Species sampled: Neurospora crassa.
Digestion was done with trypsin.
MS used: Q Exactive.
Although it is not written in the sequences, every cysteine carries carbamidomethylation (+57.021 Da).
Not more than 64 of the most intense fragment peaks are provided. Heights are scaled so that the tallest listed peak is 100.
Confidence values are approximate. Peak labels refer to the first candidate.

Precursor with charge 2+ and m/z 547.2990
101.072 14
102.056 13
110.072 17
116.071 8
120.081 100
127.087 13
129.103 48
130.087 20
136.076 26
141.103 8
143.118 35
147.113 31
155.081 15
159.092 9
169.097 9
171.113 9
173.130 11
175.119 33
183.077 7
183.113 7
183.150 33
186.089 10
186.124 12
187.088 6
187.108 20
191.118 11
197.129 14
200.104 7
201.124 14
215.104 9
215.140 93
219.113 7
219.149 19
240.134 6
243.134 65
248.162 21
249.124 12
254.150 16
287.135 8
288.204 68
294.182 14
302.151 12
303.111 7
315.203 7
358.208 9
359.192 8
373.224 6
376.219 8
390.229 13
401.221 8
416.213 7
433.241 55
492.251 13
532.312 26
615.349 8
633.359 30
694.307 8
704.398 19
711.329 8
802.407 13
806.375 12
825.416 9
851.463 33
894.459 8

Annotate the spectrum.
147.113 y1 +K; 248.162 y2 +T; 376.219 y3 +Q; 433.241 y4 +G; 532.312 y5 +V; 633.359 y6 +T; 704.398 y7 +A; 851.463 y8 +F; 243.134 b2 +IE; 129.103 y1-H2O; 130.087 y1-NH3; 358.208 y3-H2O; 359.192 y3-NH3; 416.213 y4-NH3; 615.349 y6-H2O; 215.140 a2; 173.130 int. TV-CO; 183.113 int. TV-H2O; 186.089 int. GQ; 191.118 int. FA-CO; 201.124 int. TV; 219.113 int. FA; 287.135 int. GQT; 101.072 imm(Q); 102.056 imm(E); 120.081 imm(F)

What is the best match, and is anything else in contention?
IEFATVGQTK
Certainty: 0.99

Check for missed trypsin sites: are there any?
Missed sites: 0.

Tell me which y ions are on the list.
y1, y2, y3, y4, y5, y6, y7 and y8.